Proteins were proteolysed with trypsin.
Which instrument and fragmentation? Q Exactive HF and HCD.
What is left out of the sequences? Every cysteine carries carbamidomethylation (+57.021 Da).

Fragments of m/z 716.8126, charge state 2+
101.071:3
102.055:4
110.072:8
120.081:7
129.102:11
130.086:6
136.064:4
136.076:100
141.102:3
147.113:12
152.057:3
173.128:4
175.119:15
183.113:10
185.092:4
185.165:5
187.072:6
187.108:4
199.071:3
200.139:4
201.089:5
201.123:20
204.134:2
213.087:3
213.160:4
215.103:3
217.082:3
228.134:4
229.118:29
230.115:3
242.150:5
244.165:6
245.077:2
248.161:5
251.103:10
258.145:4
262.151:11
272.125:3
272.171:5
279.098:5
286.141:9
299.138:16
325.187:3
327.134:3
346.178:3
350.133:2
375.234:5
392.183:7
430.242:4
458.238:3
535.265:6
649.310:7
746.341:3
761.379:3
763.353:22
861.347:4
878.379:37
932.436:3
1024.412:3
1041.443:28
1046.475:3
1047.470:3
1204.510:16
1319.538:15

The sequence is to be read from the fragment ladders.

The neutral mass is 1431.611 Da for the 2+ precursor at m/z 716.8126.

y ions, from the C-terminus, starting at water plus a proton (19.018):
y1 175.119: +156.101 = R
y2 262.151: +87.032 = S
y3 375.234: +113.083 = L/I
y4 535.265: +160.031 = C(+57.02)
y5 649.310: +114.045 = N
y6 763.353: +114.043 = N
y7 878.379: +115.026 = D
y8 1041.443: +163.064 = Y
y9 1204.510: +163.067 = Y
y10 1319.538: +115.028 = D
The last y ion falls 113.08 short of MH+, which corresponds to L/I

Beginning at a proton (1.007), read the b ions from the N-terminus:
b2 229.118: +228.111 = tentatively D + L/I, or E + V, or M + P, order unknown
b3 392.183: +163.065 = Y

It matches IDYYDNNCLSR, which is 1431.609 Da by calculation. The masses do not tell L from I, so that choice is not read from the ladders.

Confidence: 0.99
Annotated peaks: 136.076: immonium Y | 175.119: y1 | 201.123: a2 | 229.118: b2 | 251.103: internal-DY-CO | 262.151: y2 | 279.098: internal-DY | 299.138: internal-YY-CO | 327.134: internal-YY | 375.234: y3 | 392.183: b3 | 535.265: y4 | 649.310: y5 | 763.353: y6 | 861.347: y7-NH3 | 878.379: y7 | 1024.412: y8-NH3 | 1041.443: y8 | 1204.510: y9 | 1319.538: y10